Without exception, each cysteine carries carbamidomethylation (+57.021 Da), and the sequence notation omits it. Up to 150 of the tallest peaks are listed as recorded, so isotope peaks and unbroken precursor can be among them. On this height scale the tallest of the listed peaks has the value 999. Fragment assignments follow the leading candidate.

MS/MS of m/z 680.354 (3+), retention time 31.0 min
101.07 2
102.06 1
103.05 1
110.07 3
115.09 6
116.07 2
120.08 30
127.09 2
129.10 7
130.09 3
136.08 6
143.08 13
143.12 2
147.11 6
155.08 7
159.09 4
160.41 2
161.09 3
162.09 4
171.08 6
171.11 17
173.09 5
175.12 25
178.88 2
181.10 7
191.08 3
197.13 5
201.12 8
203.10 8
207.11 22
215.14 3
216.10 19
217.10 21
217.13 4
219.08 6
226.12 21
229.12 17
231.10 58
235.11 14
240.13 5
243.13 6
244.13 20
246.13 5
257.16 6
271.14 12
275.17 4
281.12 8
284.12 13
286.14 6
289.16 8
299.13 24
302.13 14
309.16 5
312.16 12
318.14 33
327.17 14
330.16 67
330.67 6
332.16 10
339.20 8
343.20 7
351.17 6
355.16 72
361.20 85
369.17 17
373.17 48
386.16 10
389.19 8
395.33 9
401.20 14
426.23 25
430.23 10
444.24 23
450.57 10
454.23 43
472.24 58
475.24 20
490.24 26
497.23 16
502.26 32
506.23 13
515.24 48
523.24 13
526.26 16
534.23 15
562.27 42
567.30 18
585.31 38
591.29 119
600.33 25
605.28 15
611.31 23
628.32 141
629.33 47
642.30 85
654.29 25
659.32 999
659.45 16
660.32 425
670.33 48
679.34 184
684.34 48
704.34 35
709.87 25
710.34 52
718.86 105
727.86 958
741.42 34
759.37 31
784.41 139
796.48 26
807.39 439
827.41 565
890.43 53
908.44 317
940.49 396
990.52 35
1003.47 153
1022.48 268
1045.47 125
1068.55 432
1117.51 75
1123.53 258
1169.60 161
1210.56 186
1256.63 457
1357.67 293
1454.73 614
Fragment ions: y1 175.12, y2 361.20, y3 490.24, y4 591.29, y6 827.41, y7 940.49, y8 1068.55, y9 1169.60, y9++ 585.31, y10 1256.63, y11 1357.67, y12 1454.73, y12++ 727.86, y13++ 784.41, b2 143.08, b3 244.13, b4 373.17, b5 472.24, y5-H2O 710.34, y8-NH3++ 526.26, y11-H2O++ 670.33, y12-H2O++ 718.86, b3-H2O 226.12, b4-H2O 355.16, b5-H2O 454.23, b6-H2O 567.30, a2 115.09, a5 444.24, internal AT-H2O 155.08, internal AT 173.09, internal EV-CO 201.12, internal TE-CO 203.10, internal EV 229.12, internal TE 231.10, internal ATE-H2O 284.12, internal PTS 286.14, internal ATE 302.13, internal TEV-H2O 312.16, internal TEV 330.16, internal ATEV 401.20, internal STQI 430.23, internal PTSTQ 515.24, internal PTSTQI 628.32, immonium Q 101.07, immonium E 102.06, immonium H 110.07, immonium W 159.09, internal PTSTQI M+1 629.33
Candidates, best first:
1. AATEVIPTSTQIVHTEWR: 99%
Modified residues: none
Molecular formula: C90H143N25O29
Intensity explained: 54%
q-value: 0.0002
Protein: ACT domain-containing protein (PPAR00522_LOCUS12570, A0A7S0V0Y4)
Position in protein: 71-88
Neutral mass: 2038.040 Da

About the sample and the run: The sample originates from Polytomella sp. SAG 198.80. The study asks which metabolic pathways let the non-photosynthetic green alga Polytomella sp. assimilate butyrate, a volatile fatty acid found in dark fermentation effluents. Cells were grown on acetate or butyrate at 1 gC/L, sampled in exponential phase and compared by label-free quantitative proteomics, with three biological replicates per carbon source. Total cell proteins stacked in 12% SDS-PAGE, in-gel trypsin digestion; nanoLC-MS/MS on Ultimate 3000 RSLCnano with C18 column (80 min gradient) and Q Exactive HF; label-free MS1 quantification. Experimental condition: strain: SAG 198.80; material: cells; medium: HBP medium with butyrate (1 gC/L); time: exponential growth phase. Proteolysis: trypsin. Data acquired on Q Exactive HF.